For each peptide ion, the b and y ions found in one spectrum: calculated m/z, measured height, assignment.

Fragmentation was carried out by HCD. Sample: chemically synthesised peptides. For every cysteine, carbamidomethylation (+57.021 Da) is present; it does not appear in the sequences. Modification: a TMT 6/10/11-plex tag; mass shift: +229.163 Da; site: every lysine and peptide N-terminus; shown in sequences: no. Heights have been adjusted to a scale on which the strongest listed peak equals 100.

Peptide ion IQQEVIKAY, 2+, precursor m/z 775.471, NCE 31
(343.254,53) [b1]
(471.313,31) [b2]
(599.371,14) [b3]
(610.376,38) [y3]
(649.416,100) [b7(2+)]
(684.934,86) [b8(2+)]
(723.460,28) [y4]
(728.414,38) [b4]
(822.529,30) [y5]
(827.482,49) [b5]
(940.567,44) [b6]
(951.571,22) [y6]
(1079.630,35) [y7]
(1207.688,57) [y8]

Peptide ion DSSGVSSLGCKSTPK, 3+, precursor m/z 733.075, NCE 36
(237.168,2) [y2(2+)]
(331.208,2) [y4(2+)]
(345.197,40) [b1]
(376.276,61) [y1]
(432.229,13) [b2]
(473.328,100) [y2]
(509.837,12) [y5(2+)]
(519.261,10) [b3]
(574.376,14) [y3]
(576.283,19) [b4]
(589.852,13) [y6(2+)]
(618.363,31) [y7(2+)]
(661.408,24) [y4]
(674.905,11) [y8(2+)]
(675.351,21) [b5]
(718.421,43) [y9(2+)]
(761.937,24) [y10(2+)]
(768.908,21) [b11(2+)]
(811.471,6) [y11(2+)]
(812.424,15) [b12(2+)]
(839.982,13) [y12(2+)]
(849.415,25) [b7]
(862.948,27) [b13(2+)]
(883.498,12) [y13(2+)]
(911.474,4) [b14(2+)]
(927.014,31) [y14(2+)]
(962.499,15) [b8]
(1019.521,15) [b9]
(1235.718,10) [y7]

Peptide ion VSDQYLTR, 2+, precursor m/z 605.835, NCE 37
(175.119,71) [y1]
(276.167,9) [y2]
(329.239,27) [b1]
(389.251,5) [y3]
(416.271,9) [b2]
(531.298,98) [b3]
(552.314,8) [y4]
(659.356,100) [b4]
(680.373,95) [y5]
(822.419,71) [b5]
(882.432,40) [y7]
(935.504,22) [b6]